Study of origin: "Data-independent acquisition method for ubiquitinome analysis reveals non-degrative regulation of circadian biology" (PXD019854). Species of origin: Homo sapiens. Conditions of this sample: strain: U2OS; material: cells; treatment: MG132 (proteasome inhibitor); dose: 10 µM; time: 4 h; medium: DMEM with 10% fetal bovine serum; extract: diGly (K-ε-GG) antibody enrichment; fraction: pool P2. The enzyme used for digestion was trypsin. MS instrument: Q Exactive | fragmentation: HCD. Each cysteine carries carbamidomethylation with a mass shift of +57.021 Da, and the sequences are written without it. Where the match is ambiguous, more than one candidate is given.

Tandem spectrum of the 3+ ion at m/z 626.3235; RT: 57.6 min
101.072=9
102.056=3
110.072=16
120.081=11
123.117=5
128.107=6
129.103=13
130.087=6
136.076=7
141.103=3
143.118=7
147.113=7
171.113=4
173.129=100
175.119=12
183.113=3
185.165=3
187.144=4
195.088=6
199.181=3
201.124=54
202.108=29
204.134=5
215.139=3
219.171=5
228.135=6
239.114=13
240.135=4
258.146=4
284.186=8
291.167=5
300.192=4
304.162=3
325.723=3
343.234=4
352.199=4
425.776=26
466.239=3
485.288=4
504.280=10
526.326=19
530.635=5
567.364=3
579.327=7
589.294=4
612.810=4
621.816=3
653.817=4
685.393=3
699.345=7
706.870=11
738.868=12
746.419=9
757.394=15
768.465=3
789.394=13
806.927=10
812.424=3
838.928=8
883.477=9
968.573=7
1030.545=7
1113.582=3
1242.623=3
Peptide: TVVTGIEM(ox)FHK(gg)SLER
Match confidence: almost certain, 99%
Monoisotopic mass: 1875.9513 Da
Precursor mass error: -1.4 ppm
Backbone bonds with an ion: 11 of 14
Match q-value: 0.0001
Measured neutral mass: 1875.949 Da
Residues the ladder does not order: T1-V2, G5-I6, S12-L13
Ion assignments:
101.072=9 [none]
102.056=3 [E immonium]
110.072=16 [H immonium]
120.081=11 [F immonium]
123.117=5 [none]
128.107=6 [none]
129.103=13 [none]
130.087=6 [none]
136.076=7 [none]
141.103=3 [none]
143.118=7 [GI-CO internal]
147.113=7 [none]
171.113=4 [GI internal]
173.129=100 [a2]
175.119=12 [y1]
183.113=3 [b2-H2O]
185.165=3 [none]
187.144=4 [none]
195.088=6 [none]
199.181=3 [none]
201.124=54 [b2]
202.108=29 [none]
204.134=5 [none]
215.139=3 [none]
219.171=5 [none]
228.135=6 [none]
239.114=13 [none]
240.135=4 [VTG-H2O internal]
258.146=4 [VTG internal]
284.186=8 [none]
291.167=5 [none]
300.192=4 [b3]
304.162=3 [y2]
325.723=3 [none]
343.234=4 [none]
352.199=4 [none]
425.776=26 [none]
466.239=3 [none]
485.288=4 [none]
504.280=10 [y4]
526.326=19 [none]
530.635=5 [none]
567.364=3 [none]
579.327=7 [none]
589.294=4 [y8²⁺]
612.810=4 [none]
621.816=3 [y9-CH4SO²⁺]
653.817=4 [y9²⁺]
685.393=3 [none]
699.345=7 [none]
706.870=11 [y11-CH4SO²⁺]
738.868=12 [y11²⁺]
746.419=9 [y5]
757.394=15 [y12-CH4SO²⁺]
768.465=3 [none]
789.394=13 [y12²⁺]
806.927=10 [y13-CH4SO²⁺]
812.424=3 [none]
838.928=8 [y13²⁺]
883.477=9 [y6]
968.573=7 [none]
1030.545=7 [y7]
1113.582=3 [y8-CH4SO]
1242.623=3 [y9-CH4SO]